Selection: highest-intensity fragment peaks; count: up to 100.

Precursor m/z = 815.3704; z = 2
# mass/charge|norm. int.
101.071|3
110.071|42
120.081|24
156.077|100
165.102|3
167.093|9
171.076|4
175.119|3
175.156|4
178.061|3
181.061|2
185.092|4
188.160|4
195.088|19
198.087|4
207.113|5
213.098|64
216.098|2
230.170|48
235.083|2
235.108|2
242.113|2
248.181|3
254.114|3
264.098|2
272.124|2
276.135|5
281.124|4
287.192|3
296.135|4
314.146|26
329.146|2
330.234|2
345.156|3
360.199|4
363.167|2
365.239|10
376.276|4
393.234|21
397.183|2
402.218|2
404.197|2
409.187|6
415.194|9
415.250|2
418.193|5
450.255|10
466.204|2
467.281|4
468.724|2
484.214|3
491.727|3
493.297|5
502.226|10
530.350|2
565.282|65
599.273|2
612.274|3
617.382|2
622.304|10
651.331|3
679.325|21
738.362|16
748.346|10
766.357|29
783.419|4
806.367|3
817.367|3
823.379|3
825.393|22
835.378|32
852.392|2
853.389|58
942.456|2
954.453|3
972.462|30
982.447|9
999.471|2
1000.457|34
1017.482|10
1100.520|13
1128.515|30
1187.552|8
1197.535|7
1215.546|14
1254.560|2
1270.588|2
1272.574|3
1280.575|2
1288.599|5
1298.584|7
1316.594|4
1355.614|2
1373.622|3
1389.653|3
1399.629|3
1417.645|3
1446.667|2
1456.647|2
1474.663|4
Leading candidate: [+229.1629]-YGDGGSSFQSTTGH
How sure: 0.99
Modified residues: a TMT 6/10/11-plex tag on the N-terminus
Molecular formula: C66[13C]4H101N18[15N]O26
Calculated mass: 1628.7270 Da
Mass error: -0.4 ppm
Matched intensity: 86%
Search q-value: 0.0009
Organism: Mus musculus
Termini: one end was not made by the enzyme
Peak identities: immonium Q (101.071), immonium H (110.071), immonium F (120.081), y1 (156.077), y2-H2O (195.088), int QS-H2O (198.087), int SF-CO (207.113), y2 (213.098), int QS (216.098), cleaved tag (230.170), int SF (235.108), int FQ (276.135), y3-H2O (296.135), y3 (314.146), int SFQ-H2O (345.156), int SFQ (363.167), a1 (365.239), b1 (393.234), y4-H2O (397.183), y4 (415.194), int QSTT (418.193), b2 (450.255), y5-H2O (484.214), y5 (502.226), b3 (565.282), y6-H2O (612.274), b4 (622.304), a5 (651.331), b5 (679.325), a6 (738.362), b6-H2O (748.346), b6 (766.357), p-H2O++ (806.367), a7 (825.393), b7-H2O (835.378), b7 (853.389), a8 (972.462), b8-H2O (982.447), b8 (1000.457), a9 (1100.520), b9 (1128.515), a10 (1187.552), b10-H2O (1197.535), b10 (1215.546), a11 (1288.599), b11-H2O (1298.584), b11 (1316.594), a12 (1389.653), b12-H2O (1399.629), b12 (1417.645), a13 (1446.667), b13-H2O (1456.647), b13 (1474.663)

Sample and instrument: The sample is from Mus musculus. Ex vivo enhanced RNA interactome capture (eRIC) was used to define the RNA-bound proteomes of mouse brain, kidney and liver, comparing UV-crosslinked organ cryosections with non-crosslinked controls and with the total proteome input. Sample conditions: strain: C57BL/6J; genotype: wild type. The sample was digested using trypsin. For these measurements the instrument was Orbitrap Fusion Lumos.